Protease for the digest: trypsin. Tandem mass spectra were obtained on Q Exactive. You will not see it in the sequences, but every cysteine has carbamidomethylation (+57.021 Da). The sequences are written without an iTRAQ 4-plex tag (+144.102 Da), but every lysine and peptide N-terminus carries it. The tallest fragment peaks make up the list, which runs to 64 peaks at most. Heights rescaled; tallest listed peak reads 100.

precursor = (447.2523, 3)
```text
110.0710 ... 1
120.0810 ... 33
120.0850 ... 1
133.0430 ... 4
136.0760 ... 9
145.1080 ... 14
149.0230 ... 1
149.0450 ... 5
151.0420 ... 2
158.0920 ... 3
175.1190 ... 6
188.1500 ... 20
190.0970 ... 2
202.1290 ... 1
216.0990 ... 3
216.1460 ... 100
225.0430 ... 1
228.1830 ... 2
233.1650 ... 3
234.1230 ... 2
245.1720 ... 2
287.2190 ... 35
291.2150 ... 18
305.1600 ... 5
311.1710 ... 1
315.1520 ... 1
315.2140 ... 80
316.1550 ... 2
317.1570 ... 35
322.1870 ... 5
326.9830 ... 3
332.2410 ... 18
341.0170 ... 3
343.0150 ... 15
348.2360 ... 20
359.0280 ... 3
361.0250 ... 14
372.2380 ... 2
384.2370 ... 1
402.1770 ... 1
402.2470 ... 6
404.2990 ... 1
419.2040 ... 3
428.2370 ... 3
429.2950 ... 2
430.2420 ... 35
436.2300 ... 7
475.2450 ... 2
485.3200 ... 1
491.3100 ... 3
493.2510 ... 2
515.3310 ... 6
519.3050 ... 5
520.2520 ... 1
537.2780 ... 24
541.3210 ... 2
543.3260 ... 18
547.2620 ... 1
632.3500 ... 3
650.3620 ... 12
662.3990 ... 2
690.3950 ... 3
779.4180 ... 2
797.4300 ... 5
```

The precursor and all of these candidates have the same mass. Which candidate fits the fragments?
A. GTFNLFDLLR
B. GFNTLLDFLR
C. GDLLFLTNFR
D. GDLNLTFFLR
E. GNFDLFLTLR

Candidate C. Matched b and y ions: 2 for A, 2 for B, 11 for C, 4 for D and 2 for E.

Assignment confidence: very strong
Peak annotations: b3 430.24, b2 317.16, Imm-F 120.08, y4 537.28, b4 543.33, cleaved tag 145.11, y5 650.36, y3 436.23, y1 175.12, a4 515.33, a3 402.25, y2-NH3 305.16, y6 797.43, y2 322.19, y3-NH3 419.20, y1-NH3 158.09, y5-H2O 632.35, b5 690.40, a5 662.40, y6-H2O 779.42, y4-NH3 520.25, b1 202.13